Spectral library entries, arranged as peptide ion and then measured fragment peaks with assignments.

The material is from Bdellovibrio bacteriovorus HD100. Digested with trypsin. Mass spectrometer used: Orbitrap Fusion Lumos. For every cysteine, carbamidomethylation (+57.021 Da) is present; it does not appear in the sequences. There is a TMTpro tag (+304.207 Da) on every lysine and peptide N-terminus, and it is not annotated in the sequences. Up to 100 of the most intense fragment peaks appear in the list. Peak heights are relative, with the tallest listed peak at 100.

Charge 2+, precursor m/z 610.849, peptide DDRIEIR
175.119   22 [y(1)]
221.085   2
226.812   6
226.828   14
239.095   6
271.176   4 [y(2)-NH3]
285.010   5
286.009   5
288.203   63 [y(2)]
299.061   7
300.061   5
305.214   2 [intact tag]
322.241   2
343.718   7 [y(5)^2]
345.976   2
346.189   2
355.069   20
356.070   24
392.719   2 [y(6)-NH3^2]
399.234   3 [y(3)-H2O]
401.232   28 [y(6)^2]
416.037   2
417.245   4 [y(3)]
419.994   3
420.242   22 [b(1)]
451.319   2
467.252   8 [b(5)^2]
476.256   4
486.266   3
523.796   7 [b(6)^2]
530.329   13 [y(4)]
532.799   37
535.269   24 [b(2)]
580.833   46
589.838   25
592.838   13
593.331   18
601.844   89 [precursor-H2O^2]
602.336   100 [precursor-NH3^2]
626.399   5
645.355   6
669.406   11 [y(5)-NH3]
686.430   32 [y(5)]
691.370   6 [b(3)]
741.424   6
759.436   6
766.417   8
776.456   2 [a(4)]
779.372   2
783.445   8 [y(6)-H2O]
784.432   12 [y(6)-NH3]
787.430   3 [b(4)-NH3]
801.455   18 [y(6)]
804.452   3 [b(4)]
885.444   3
886.433   2
888.470   2
889.504   3
891.470   3
892.451   2
899.450   2
903.453   5
904.455   6
905.503   17 [a(5)]
909.478   4
915.488   5 [b(5)-H2O]
916.472   10 [b(5)-NH3]
933.496   44 [b(5)]
999.521   11
1023.538   10
1041.541   13
1042.530   25
1047.554   12
1048.551   13
1059.555   16
1064.578   11
Certainty: 0.99

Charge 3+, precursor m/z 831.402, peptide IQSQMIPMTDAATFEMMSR
120.080   16 [Imm-F]
201.105   13
213.086   6
226.810   16
226.826   97
229.100   6
230.170   7
235.431   5
273.181   5
273.682   6
298.139   13
305.214   15 [intact tag]
308.193   7
317.197   9
323.224   8
330.148   9 [internal PMT]
341.144   8
372.223   8
376.251   7
381.226   7
388.286   10
404.282   7
408.740   7
418.182   7
418.298   29 [b(1)]
442.729   9
445.174   10 [internal PMTD]
451.266   16
451.319   27
462.784   9
477.064   6
527.305   13
546.357   23 [b(2)]
548.372   8
549.768   33
560.235   17
562.842   7
576.840   20
603.379   22
605.351   15
607.809   19
618.358   18
627.364   100
656.862   20
661.385   16
664.349   15
710.919   10
711.410   30
711.909   34
716.443   17
745.450   10
750.377   20
761.445   53 [b(4)]
761.935   11
775.929   64
800.343   12 [y(6)]
834.487   8
849.463   10
864.494   9 [a(5)]
884.448   13
891.491   7
892.487   64 [b(5)]
893.479   17
901.388   14 [y(7)]
906.976   53
942.495   34
948.516   7
963.520   6
972.424   12 [y(8)]
1001.481   7
1002.483   8
1005.569   27 [b(6)]
1018.118   5
1043.466   19 [y(9)]
1098.528   77
1158.487   13 [y(10)]
1211.617   11
1235.716   6
1253.724   16
1259.534   19 [y(11)]
1390.573   10 [y(12)]
1487.625   68 [y(13)]
Certainty: 0.99

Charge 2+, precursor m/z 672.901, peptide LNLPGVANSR
226.814   5
226.830   5
230.170   3
232.177   3
233.180   7
245.124   3 [y(2)-NH3]
254.150   2 [internal PGV]
255.145   3
272.172   9
277.219   4
305.214   12 [intact tag]
319.169   1
325.187   1 [internal NLP]
342.140   2
354.176   1
359.166   4 [y(3)-NH3]
376.195   2 [y(3)]
388.251   4
388.288   4
390.304   6 [a(1)]
409.281   2
418.299   11 [b(1)]
430.204   2 [y(4)-NH3]
439.230   2 [internal PGVAN]
447.231   3 [y(4)]
449.787   2
451.320   3
452.250   2
462.299   3
482.816   8
504.348   2 [a(2)]
516.309   2
532.342   18 [b(2)]
543.287   1
544.272   2
546.300   1 [y(5)]
547.339   3
548.374   1
573.330   2
597.862   3
617.432   9 [a(3)]
623.368   17
645.426   22 [b(3)]
651.385   7
651.718   62
652.053   11
664.387   7 [precursor-NH3^2]
683.346   12 [y(7)-NH3]
700.373   31 [y(7)]
704.473   5
719.421   5
746.428   2
759.432   2
774.940   5
783.449   6
796.435   3 [y(8)-NH3]
799.499   9 [b(5)]
813.457   8 [y(8)]
817.558   5
854.480   6
887.997   5
896.506   33
897.005   46
899.010   10
910.477   5 [y(9)-NH3]
911.002   3
911.503   4
927.500   19 [y(9)]
964.625   7
969.608   3 [b(7)]
989.522   3
1040.583   5
1053.522   2
1083.649   1 [b(8)]
1093.671   6
1094.592   1
1112.617   7
1166.630   14
1183.655   100
1188.672   25
1189.675   39
1194.719   15
1211.650   5
1213.648   4
1216.669   2
1218.673   4
1249.677   2
1277.701   2
1293.786   5
1380.818   6
1387.735   2
Certainty: 0.99

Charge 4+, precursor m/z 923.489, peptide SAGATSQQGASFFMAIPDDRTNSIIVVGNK
216.097   7 [internal SQ]
219.267   5
226.810   11
226.825   72
251.525   4
257.125   10 [internal QQ]
286.773   5
305.214   15 [intact tag]
337.692   8
344.155   6 [internal SQQ]
346.698   12
350.155   6 [internal FMA]
372.203   10
381.209   8
388.288   9
389.707   6
420.241   11
436.232   5
439.240   8
445.240   6
451.319   28 [y(1)]
454.243   6
497.224   5 [internal FFMA]
518.271   27
538.274   9
546.783   64
548.371   14
565.363   20 [y(2)]
582.300   26
591.341   34 [b(4)]
605.396   12
616.811   27
622.383   100 [y(3)]
625.816   13
690.346   25
692.388   51 [b(5)]
721.453   43 [y(4)]
745.451   8
752.959   9 [y(11)^2]
763.463   12
764.383   8
772.888   10
779.415   34 [b(6)]
810.473   12 [y(12)^2]
820.518   13 [y(5)]
850.490   8
877.475   16
881.409   7
899.416   8
907.478   26 [b(7)]
916.512   43 [y(14)^2]
973.059   11 [y(15)^2]
1008.571   18 [y(16)^2]
1012.504   21
1033.565   8
1035.544   28 [b(8)]
1074.097   13 [y(17)^2]
1111.574   15
1133.629   6
1147.621   11 [y(18)^2]
1148.124   21 [y(18)^2 isotope]
1148.791   6
1155.972   5
1163.596   10 [b(10)]
1233.606   6 [b(11)-NH3]
1261.698   7
1262.686   8
1265.692   7
1267.662   7
1305.672   8
1314.618   6 [b(23)-NH3^2]
1323.649   8
1324.134   9
1328.699   6 [y(22)^2]
1371.683   6
1380.174   10
1436.719   11
1508.823   5
1901.677   5
1937.361   5
2174.213   5
2177.093   6
2978.734   6
2981.885   20
3071.823   5
3694.557   5
Certainty: 0.99